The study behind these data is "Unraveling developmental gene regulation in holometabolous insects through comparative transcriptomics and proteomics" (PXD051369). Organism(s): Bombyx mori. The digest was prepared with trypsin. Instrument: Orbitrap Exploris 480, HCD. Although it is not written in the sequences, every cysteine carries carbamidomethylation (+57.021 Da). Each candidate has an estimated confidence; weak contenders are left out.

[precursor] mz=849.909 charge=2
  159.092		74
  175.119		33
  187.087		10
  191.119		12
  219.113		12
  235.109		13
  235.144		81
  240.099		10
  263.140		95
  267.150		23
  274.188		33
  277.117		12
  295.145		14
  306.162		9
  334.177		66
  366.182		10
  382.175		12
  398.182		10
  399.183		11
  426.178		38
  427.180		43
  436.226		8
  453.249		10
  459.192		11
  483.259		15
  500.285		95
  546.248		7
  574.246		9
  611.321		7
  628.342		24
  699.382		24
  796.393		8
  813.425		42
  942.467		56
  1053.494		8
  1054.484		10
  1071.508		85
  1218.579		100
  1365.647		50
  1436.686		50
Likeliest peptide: VYAFFEENAQPEVR
Posterior probability: 0.99
Modifications: none; Elemental formula: C78H111N19O24; Monoisotopic mass: 1697.8049 Da; Bond coverage: 11 of 13; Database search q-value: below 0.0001
Explained peaks: 1218.58 y10; 263.14 b2; 500.29 y4; 1071.51 y9; 235.14 a2; 334.18 b3; 942.47 y8; 1436.69 y12; 1365.65 y11; 813.43 y7; 274.19 y2; 175.12 y1; 628.34 y5; 699.38 y6; 267.15 internal FF-CO; 483.26 y4-NH3; 295.15 internal FF; 235.11 internal YA; 382.18 internal YAF; 219.11 internal AF; 277.12 internal FE; 191.12 internal AF-CO; 366.18 internal AFF; 1054.48 y9-NH3; 1053.49 y9-H2O; 796.39 y7-NH3; 611.32 y5-NH3